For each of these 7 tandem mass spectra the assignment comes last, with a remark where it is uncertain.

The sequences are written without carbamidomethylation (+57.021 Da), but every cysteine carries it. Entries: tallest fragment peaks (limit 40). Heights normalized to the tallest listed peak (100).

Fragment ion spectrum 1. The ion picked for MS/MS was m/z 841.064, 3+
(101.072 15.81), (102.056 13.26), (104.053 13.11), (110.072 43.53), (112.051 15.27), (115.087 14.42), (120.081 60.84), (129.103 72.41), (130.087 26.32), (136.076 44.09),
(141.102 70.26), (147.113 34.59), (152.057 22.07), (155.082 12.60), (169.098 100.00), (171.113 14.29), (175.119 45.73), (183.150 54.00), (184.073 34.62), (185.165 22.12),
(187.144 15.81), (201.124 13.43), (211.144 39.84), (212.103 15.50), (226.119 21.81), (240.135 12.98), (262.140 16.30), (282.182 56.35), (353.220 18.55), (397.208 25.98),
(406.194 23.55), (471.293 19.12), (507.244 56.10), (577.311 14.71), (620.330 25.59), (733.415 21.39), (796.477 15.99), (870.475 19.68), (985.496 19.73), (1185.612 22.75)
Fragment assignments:
  110.07 Imm-H
  129.10 y1-H2O
  130.09 y1-NH3
  141.10 a2
  147.11 y1
  169.10 b2
  183.15 PL-CO internal
  201.12 LS internal
  211.14 PL internal
  262.14 y2
  282.18 b3
  353.22 b4
  397.21 PLAD internal
  406.19 y4
  507.24 y5
  620.33 y6
  733.42 y7
  870.48 y8
  985.50 y9
  1185.61 y11
Interpretation: APLADTAS[Phospho]NGGSTLSLDHLITGSDK
Reliability: 0.30
Competing matches: APLADTASNGGS[Phospho]TLSLDHLITGSDK (0.30); APLADTASNGGST[Phospho]LSLDHLITGSDK (0.20); APLADT[Phospho]ASNGGSTLSLDHLITGSDK (0.15)
Too few site-determining ions to place the modification firmly.

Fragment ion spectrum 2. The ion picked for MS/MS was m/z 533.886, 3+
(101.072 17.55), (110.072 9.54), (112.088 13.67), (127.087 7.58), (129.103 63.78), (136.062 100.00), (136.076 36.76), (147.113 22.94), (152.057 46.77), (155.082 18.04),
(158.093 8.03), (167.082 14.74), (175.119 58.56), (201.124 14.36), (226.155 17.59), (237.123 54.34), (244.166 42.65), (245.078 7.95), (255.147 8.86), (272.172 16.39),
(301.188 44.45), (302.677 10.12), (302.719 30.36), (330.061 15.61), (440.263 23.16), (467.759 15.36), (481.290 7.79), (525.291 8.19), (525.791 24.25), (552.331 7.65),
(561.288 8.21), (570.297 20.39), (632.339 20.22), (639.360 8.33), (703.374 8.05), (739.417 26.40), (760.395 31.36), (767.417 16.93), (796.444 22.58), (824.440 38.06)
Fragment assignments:
  112.09 Imm-R-NH3
  136.08 Imm-Y
  158.09 y1-NH3
  175.12 y1
  632.34 y5
  703.37 y6
  760.40 y7
Interpretation: T[Phospho]YT[Phospho]GGSIGAAEEKR
Reliability: 0.30
Competing matches: T[Phospho]YTGGS[Phospho]IGAAEEKR (0.20); T[Phospho]Y[Phospho]TGGSIGAAEEKR (0.15); TYT[Phospho]GGS[Phospho]IGAAEEKR (0.15)
Too few site-determining ions to place the modification firmly.

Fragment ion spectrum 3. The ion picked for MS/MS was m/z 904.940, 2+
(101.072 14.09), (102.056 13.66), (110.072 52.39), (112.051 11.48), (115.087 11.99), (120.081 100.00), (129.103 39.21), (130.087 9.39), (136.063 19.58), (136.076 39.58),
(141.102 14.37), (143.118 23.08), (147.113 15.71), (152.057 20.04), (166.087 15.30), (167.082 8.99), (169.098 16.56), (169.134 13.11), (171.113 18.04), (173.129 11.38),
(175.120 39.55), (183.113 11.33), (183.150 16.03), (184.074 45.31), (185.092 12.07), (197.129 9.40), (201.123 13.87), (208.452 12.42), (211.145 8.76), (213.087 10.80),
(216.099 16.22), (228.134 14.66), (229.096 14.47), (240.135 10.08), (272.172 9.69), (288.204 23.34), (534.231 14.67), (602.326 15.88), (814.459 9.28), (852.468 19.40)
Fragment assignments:
  101.07 Imm-Q
  102.06 Imm-E
  110.07 Imm-H
  171.11 a2
  175.12 y1
  240.14 APA internal
  288.20 y2
  602.33 y5
  852.47 y7
Interpretation: TPM[Oxidation]APAQEDHIANEIR
Reliability: 0.90
Formula: C75H121N23O27S
Theoretical neutral mass: 1807.8523 Da
Bond coverage: 4 of 15

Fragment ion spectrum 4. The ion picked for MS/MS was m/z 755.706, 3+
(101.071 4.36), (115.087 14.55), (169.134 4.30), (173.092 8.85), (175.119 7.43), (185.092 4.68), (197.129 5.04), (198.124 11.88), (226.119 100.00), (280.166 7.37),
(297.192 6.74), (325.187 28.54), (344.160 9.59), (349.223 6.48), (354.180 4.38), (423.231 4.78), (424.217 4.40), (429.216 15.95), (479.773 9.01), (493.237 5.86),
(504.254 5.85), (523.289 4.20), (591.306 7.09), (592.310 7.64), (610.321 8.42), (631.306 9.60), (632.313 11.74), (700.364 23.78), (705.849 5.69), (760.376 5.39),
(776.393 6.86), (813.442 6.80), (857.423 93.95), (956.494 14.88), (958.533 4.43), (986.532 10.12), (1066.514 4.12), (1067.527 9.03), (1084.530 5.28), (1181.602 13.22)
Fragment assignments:
  101.07 Imm-Q
  169.13 a2
  175.12 y1
  185.09 PS internal
  197.13 b2
  198.12 PQ-CO internal
  226.12 PQ internal
  325.19 PQV internal
  344.16 QQS internal
  354.18 PQQ internal
  424.22 PSPAA internal
  429.22 y8++
  504.25 y5
  523.29 b6
  591.31 y11++
  592.31 b7-H2O
  610.32 b7
  632.31 y6
  760.38 y7
  776.39 b9-H3PO4
  857.42 y8
  956.49 y9
  986.53 b11-H3PO4
  1067.53 y10-NH3
  1181.60 y11
Interpretation: VPSPAASPS[Phospho]PIPQVPQQSGGQR
Reliability: 0.90
Competing matches: VPSPAAS[Phospho]PSPIPQVPQQSGGQR (0.10)
Too few site-determining ions to place the modification firmly.
Formula: C94H154N29O34P
Theoretical neutral mass: 2264.0951 Da
Bond coverage: 10 of 21

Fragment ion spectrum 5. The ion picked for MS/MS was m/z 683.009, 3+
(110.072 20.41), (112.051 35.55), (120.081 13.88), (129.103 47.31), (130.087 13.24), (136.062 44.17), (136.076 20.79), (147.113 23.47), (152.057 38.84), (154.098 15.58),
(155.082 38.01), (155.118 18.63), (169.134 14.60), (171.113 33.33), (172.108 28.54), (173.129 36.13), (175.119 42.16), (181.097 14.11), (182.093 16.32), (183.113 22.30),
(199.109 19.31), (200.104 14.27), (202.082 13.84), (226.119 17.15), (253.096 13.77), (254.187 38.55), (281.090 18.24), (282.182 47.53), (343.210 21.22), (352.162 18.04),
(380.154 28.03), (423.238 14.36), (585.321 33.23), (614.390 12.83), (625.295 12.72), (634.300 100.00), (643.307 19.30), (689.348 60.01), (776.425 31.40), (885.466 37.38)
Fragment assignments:
  129.10 y1-H2O
  130.09 y1-NH3
  147.11 y1
  172.11 a2
  182.09 b2-H2O
  200.10 b2
  614.39 y5
  776.43 y15-H3PO4++
Interpretation: QAPTPPSSQSATIS[Phospho]PEKLK
Reliability: 0.40
Competing matches: QAPTPPSSQS[Phospho]ATISPEKLK (0.05); QAPTPPS[Phospho]SQSATISPEKLK (0.05)
Too few site-determining ions to place the modification firmly.

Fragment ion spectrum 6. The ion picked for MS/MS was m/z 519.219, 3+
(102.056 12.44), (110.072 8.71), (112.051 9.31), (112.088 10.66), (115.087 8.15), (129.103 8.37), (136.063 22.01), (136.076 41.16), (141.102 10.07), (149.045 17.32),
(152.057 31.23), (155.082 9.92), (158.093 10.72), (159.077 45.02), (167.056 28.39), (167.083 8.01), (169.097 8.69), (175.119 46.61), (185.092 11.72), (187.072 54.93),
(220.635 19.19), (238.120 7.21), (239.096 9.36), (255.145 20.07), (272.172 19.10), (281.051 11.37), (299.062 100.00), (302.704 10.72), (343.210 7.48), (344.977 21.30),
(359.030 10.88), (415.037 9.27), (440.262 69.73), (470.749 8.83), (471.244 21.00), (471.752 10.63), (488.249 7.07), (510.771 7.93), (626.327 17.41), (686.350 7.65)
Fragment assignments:
  102.06 Imm-E
  112.09 Imm-R-NH3
  136.08 Imm-Y
  141.10 AP-CO internal
  155.08 PG internal
  158.09 y1-NH3
  159.08 a2
  169.10 AP internal
  175.12 y1
  187.07 b2
  220.64 y4++
  255.15 y2-NH3
  272.17 y2
  343.21 y3
  440.26 y4
  626.33 y6
Interpretation: DAAPGTS[Phospho]SYGEPAPR
Reliability: 0.30
Competing matches: DAAPGTSS[Phospho]YGEPAPR (0.30); DAAPGT[Phospho]SSYGEPAPR (0.15); DAAPGTSSY[Phospho]GEPAPR (0.10)
Too few site-determining ions to place the modification firmly.

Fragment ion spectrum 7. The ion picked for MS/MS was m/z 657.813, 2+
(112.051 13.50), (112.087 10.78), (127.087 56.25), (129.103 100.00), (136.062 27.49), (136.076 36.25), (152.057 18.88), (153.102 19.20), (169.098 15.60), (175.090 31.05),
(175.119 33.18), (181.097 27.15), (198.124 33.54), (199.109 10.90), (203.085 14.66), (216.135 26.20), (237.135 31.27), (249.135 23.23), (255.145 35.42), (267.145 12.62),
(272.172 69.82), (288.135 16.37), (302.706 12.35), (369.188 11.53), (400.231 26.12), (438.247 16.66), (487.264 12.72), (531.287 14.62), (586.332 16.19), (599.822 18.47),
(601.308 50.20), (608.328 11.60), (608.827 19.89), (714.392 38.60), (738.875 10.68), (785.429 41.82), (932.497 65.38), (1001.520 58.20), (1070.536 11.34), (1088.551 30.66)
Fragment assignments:
  112.09 Imm-R-NH3
  175.12 y1
  198.12 b2-H2O
  199.11 b2-NH3
  216.14 b2
  255.15 y2-NH3
  272.17 y2
  369.19 y3-NH3
  487.26 y4
  601.31 y5
  608.83 prec-H3PO4++
  714.39 y6
  785.43 y7
  932.50 y8
  1001.52 y9-H3PO4
  1088.55 y10-H3PO4
Interpretation: KSS[Phospho]FAINTNPR
Reliability: 0.99
Formula: C53H88N17O20P
Theoretical neutral mass: 1313.6129 Da
Bond coverage: 8 of 10

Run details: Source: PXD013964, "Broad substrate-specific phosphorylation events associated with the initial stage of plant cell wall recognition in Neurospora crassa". Sample: Neurospora crassa. Digested with trypsin. Instrument = Q Exactive.